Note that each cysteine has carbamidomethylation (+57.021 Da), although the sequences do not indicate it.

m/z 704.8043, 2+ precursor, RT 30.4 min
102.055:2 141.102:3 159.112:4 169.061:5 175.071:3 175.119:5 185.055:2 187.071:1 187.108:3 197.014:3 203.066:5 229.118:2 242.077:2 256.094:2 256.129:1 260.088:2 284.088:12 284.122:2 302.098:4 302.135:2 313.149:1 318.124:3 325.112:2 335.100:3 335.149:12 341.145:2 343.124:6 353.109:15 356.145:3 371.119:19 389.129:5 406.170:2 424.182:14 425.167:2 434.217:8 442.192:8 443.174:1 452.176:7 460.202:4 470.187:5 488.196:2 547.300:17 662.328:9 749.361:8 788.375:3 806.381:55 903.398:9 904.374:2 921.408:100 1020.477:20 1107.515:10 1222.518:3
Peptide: EGDSVDGSDLVCR
ID confidence: 0.99
PTMs: only the fixed ones; Molecular formula: C54H89N17O25S; Theoretical neutral mass: 1407.5936 Da; Error: +0.3 ppm; Bond coverage: 11 of 12; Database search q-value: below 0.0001; From protein: Pyruvate carboxylase (SMACR_05967, A0A8S8ZUM7); Species: Sordaria macrospora
Fragment assignments: 102.055 -> a1; 159.112 -> int. SV-CO; 169.061 -> b2-H2O; 175.071 -> int. DS-CO; 175.119 -> y1; 185.055 -> int. DS-H2O; 187.071 -> b2; 187.108 -> int. SV; 203.066 -> int. DS; 229.118 -> int. DL; 242.077 -> int. GDS-H2O; 260.088 -> int. GDS; 284.088 -> b3-H2O; 284.122 -> int. DSV-H2O; 302.098 -> b3; 302.135 -> int. DSV; 318.124 -> y2-NH3; 335.149 -> y2; 371.119 -> b4-H2O; 389.129 -> b4; 434.217 -> y3; 460.202 -> a5; 470.187 -> b5-H2O; 488.196 -> b5; 547.300 -> y4; 662.328 -> y5; 749.361 -> y6; 788.375 -> y7-H2O; 806.381 -> y7; 903.398 -> y8-H2O; 904.374 -> y8-NH3; 921.408 -> y8; 1020.477 -> y9; 1107.515 -> y10

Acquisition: The sample derives from Sordaria macrospora. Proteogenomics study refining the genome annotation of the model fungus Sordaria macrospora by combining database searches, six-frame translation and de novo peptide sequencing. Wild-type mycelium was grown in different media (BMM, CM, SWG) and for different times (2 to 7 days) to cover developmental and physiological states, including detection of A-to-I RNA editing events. Digestion of the proteins employed trypsin.